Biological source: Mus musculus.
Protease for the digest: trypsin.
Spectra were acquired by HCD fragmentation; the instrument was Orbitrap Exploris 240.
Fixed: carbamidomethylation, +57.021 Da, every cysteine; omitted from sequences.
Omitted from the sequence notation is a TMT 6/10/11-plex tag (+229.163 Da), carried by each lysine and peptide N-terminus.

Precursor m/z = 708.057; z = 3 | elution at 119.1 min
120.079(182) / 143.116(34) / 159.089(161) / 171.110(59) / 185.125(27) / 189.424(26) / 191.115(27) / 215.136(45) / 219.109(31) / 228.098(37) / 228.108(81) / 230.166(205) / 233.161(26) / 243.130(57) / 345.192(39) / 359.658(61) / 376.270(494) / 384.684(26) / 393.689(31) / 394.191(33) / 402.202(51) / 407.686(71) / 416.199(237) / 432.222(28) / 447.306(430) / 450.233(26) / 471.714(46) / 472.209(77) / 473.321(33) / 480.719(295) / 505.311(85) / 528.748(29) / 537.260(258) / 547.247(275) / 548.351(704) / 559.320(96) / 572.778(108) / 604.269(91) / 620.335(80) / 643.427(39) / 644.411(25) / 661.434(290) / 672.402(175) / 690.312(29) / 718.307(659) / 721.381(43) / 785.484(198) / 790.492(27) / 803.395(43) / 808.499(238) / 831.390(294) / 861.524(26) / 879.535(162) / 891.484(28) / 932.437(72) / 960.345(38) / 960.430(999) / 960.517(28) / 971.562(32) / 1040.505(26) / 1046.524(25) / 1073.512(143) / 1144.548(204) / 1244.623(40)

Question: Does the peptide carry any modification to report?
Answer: Reportable modification: yes; deamidation on N3.

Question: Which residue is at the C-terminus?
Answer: That is lysine (K).

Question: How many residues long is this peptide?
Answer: Number of residues: 16.

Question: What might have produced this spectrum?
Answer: {"DSN(deam)GNLELAVAFLTAK": 0.99}

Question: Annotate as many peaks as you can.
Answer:
  376.270 y1
  447.306 y2
  548.351 y3
  661.434 y4
  808.499 y5
  879.535 y6
  345.192 b1
  432.222 b2
  547.247 b3
  604.269 b4
  718.307 b5
  831.390 b6
  960.430 b7
  1073.512 b8
  1144.548 b9
  643.427 y4-H2O
  644.411 y4-NH3
  790.492 y5-H2O
  861.524 y6-H2O
  690.312 a5
  803.395 a6
  932.437 a7
  143.116 internal AV-CO
  171.110 internal AV
  185.125 internal LA
  191.115 internal AF-CO
  215.136 internal LT
  219.109 internal AF
  243.130 internal LE
  120.079 F immonium
  230.166 cleaved tag

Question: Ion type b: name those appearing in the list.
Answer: b1, b2, b3, b4, b5, b6, b7, b8 and b9.

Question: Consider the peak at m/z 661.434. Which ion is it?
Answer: The ion y4 accounts for m/z 661.434: the last 4 residues (LTAK), charge 1+.